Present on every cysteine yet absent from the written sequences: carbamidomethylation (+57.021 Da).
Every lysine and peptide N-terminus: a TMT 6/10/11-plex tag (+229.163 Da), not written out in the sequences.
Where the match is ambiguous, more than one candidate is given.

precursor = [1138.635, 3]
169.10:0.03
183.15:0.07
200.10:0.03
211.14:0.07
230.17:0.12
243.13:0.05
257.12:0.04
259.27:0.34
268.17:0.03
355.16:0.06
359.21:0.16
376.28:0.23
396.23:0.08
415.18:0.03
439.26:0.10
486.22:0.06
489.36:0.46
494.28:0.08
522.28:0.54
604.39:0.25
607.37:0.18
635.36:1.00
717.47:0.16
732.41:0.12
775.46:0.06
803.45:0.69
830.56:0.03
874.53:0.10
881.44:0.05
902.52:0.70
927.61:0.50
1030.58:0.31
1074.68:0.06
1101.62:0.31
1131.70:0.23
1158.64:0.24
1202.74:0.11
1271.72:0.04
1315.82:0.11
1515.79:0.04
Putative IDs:
1. EYIPAVQAGLEDALENGVLAGFPLIDIK (confident, 99%)
Modifications: only the fixed ones
Calculated mass: 3412.8900 Da
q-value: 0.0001
From protein: Elongation factor G (fusA, P80868)
Protein positions: 535-562
Species: Bacillus subtilis
Measured neutral mass: 3412.883 Da
Fragment assignments:
169.10,internal PA
183.15,internal IP-CO
200.10,internal QA
211.14,internal IP
230.17,cleaved tag
243.13,internal LE
257.12,internal QAG
268.17,internal PAV
359.21,b1
376.28,y1
396.23,internal PAVQ
415.18,internal GLED
439.26,internal PLID
489.36,y2
494.28,a2
522.28,b2
604.39,y3
607.37,a3
635.36,b3
717.47,y4
732.41,b4
775.46,a5
803.45,b5
830.56,y5
874.53,a6
902.52,b6
927.61,y6
1030.58,b7
1074.68,y7
1101.62,b8
1131.70,y8
1158.64,b9
1202.74,y9
1271.72,b10
1315.82,y10
1515.79,b12

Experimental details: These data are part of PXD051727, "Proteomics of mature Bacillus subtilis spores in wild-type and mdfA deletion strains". Sampled organism(s): Bacillus subtilis PY79. Recorded for this sample: strain: PY79; material: mature spores; extract: high pH reversed-phase peptide fraction; fraction: 4. Proteins were digested with trypsin. Spectra from Orbitrap Fusion.